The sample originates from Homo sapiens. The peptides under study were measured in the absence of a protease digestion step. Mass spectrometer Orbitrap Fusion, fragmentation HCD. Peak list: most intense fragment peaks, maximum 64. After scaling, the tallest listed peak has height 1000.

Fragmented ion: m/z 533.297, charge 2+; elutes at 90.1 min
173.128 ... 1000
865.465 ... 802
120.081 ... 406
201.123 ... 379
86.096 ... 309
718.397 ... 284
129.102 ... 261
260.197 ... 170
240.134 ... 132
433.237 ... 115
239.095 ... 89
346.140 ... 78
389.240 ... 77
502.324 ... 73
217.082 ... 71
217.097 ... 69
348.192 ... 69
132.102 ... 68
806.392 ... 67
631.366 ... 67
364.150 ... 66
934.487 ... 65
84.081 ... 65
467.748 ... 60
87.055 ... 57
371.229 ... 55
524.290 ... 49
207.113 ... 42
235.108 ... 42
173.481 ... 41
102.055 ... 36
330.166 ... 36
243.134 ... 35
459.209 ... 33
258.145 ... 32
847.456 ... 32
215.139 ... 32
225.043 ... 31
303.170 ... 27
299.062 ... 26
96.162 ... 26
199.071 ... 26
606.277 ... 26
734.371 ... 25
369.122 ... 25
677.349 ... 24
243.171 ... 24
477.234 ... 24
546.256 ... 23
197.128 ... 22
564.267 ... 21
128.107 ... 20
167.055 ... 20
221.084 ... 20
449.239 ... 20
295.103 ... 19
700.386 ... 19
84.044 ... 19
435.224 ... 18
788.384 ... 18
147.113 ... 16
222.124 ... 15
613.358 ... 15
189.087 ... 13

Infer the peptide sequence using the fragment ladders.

The precursor appears at m/z 533.297 with charge 2+; its neutral mass is 1064.579 Da.

y ladder, read from the C-terminal end, beginning with water plus a proton (19.018):
y1 132.102: +113.084 = L/I
y2 260.197: +128.095 = K
y3 389.240: +129.043 = E
y4 502.324: +113.084 = L/I
y5 631.366: +129.042 = E
y6 718.397: +87.031 = S
y7 865.465: +147.068 = F
From the final y ion to the full peptide (MH+): 200.12 = a gap that fits L/I + S, or T + V (order open)

b ladder from the N-terminus, baseline proton = 1.007:
b2 201.123: +200.116 = a gap that fits L/I + S, or T + V (order open)
b3 348.192: +147.069 = F
b4 435.224: +87.032 = S
b5 564.267: +129.043 = E
b6 677.349: +113.082 = L/I
b7 806.392: +129.043 = E
b8 934.487: +128.095 = K
Last b ion to MH+ minus water: 113.09 = L/I

Partial sequence: {200.116}FSELEKL. Mass does not tell L from I, so L stands for either.

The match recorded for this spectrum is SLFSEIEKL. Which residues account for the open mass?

200.116 = SL (calculated 200.116)
Total: 1064.575 Da calculated, 1064.579 Da from the precursor.

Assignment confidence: 99%
Marked peaks:
  84.044 imm. E-H2O
  84.081 imm. K-NH3
  86.096 imm. L/I
  102.055 imm. E
  120.081 imm. F
  132.102 y1
  173.128 a2
  189.087 internal SE-CO
  199.071 internal SE-H2O
  201.123 b2
  207.113 internal FS-CO
  215.139 internal EI-CO
  217.082 internal SE
  217.097 internal FS-H2O
  235.108 internal FS
  240.134 internal EK-H2O
  243.134 internal EI
  243.171 y2-NH3
  258.145 internal EK
  260.197 y2
  330.166 internal SEI
  346.140 internal FSE-H2O
  348.192 b3
  364.150 internal FSE
  371.229 y3-H2O
  389.240 y3
  433.237 y7^2+
  435.224 b4
  459.209 internal SEIE
  467.748 b8^2+
  477.234 internal LFSE
  502.324 y4
  524.290 p-H2O^2+
  546.256 b5-H2O
  564.267 b5
  613.358 y5-H2O
  631.366 y5
  677.349 b6
  700.386 y6-H2O
  718.397 y6
  788.384 b7-H2O
  806.392 b7
  847.456 y7-H2O
  865.465 y7
  934.487 b8